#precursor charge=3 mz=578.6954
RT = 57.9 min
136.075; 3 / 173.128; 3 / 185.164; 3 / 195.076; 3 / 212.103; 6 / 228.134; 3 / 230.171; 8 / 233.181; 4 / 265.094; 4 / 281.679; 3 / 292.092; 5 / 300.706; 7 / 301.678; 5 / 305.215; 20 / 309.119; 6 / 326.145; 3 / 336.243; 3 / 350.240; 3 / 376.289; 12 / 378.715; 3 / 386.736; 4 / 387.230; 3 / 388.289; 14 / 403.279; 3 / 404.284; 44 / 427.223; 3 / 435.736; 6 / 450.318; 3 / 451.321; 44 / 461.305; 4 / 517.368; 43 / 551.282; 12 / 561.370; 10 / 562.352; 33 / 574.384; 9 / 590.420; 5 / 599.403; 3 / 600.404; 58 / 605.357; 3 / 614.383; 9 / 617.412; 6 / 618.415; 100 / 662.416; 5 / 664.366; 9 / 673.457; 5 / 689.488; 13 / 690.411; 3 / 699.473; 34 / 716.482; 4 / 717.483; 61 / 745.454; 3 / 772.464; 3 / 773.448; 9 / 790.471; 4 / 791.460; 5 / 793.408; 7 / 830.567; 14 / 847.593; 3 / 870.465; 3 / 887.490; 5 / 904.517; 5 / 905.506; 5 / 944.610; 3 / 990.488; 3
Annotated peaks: {"y1": 451.32, "y3": 662.42, "y4": 790.47, "y5": 904.52, "b1": 404.28, "b2": 517.37, "b3": 618.42, "b4": 717.48, "b5": 830.57, "b6": 944.61, "y2-H2O": 561.37, "y2-NH3": 562.35, "y2-NH3 2+": 281.68, "y4-H2O": 772.46, "y4-NH3": 773.45, "y4-H2O 2+": 386.74, "y4-NH3 2+": 387.23, "y5-NH3": 887.49, "b3-H2O": 600.40, "b4-H2O": 699.47, "a1": 376.29, "a3": 590.42, "a4": 689.49, "int. QT(-h2o)": 212.10, "int. IN": 228.13, "int. NQT(-h2o)": 326.15, "tag ion": 305.22}
Rank 1: (tmtpro)-VLTVINQT(-h2o)QK(tmtpro) 90%
PTMs: a TMTpro tag on the N-terminus, dehydration on T8 and a TMTpro tag on K10 | Molecular formula: C66[13C]14H138N16[15N]4O21 | Monoisotopic mass: 1733.0696 Da | Intensity explained: 75% | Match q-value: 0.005 | Observed mass: 1733.064 Da | Order not fixed by the main ion series: T8-Q9

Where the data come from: Origin (species): Homo sapiens. Enzyme used for proteolysis: trypsin. The technique used to fragment the peptides was HCD.